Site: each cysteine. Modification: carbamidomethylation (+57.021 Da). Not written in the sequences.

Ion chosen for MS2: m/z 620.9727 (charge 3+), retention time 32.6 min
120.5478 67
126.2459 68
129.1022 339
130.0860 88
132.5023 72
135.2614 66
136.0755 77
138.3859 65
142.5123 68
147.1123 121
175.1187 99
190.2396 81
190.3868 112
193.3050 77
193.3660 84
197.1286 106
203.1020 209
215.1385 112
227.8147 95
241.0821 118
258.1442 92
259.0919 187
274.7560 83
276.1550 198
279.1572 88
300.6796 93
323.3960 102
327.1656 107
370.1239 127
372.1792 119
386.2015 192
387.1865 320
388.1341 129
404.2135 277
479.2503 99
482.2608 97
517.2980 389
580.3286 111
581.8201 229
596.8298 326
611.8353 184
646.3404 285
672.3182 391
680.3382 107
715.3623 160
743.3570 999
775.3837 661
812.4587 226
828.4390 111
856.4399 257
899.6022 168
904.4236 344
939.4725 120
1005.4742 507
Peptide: KIDDAEALTEEEIQEK
Confidence in the match: 0.99
PTMs: none
Monoisotopic mass: 1859.9000 Da
Observed mass: 1859.896 Da
Order taken from the database: K1-E6
Fragment matches: y1 147.1123, y2 276.1550, y3 404.2135, y4 517.2980, y5 646.3404, y6 775.3837, y7 904.4236, y8 1005.4742, b6 672.3182, b7 743.3570, b7++ 372.1792, b8 856.4399, b9++ 479.2503, y1-H2O 129.1022, y1-NH3 130.0860, y2-H2O 258.1442, y3-H2O 386.2015, y3-NH3 387.1865, b9-H2O 939.4725, a7 715.3623, LT-H2O internal 197.1286, LT internal 215.1385, EE-H2O internal 241.0821, EE internal 259.0919, EEE-H2O internal 370.1239, EEE internal 388.1341

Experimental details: Peptides were produced with trypsin as the protease. What were the spectra measured on? Orbitrap Fusion.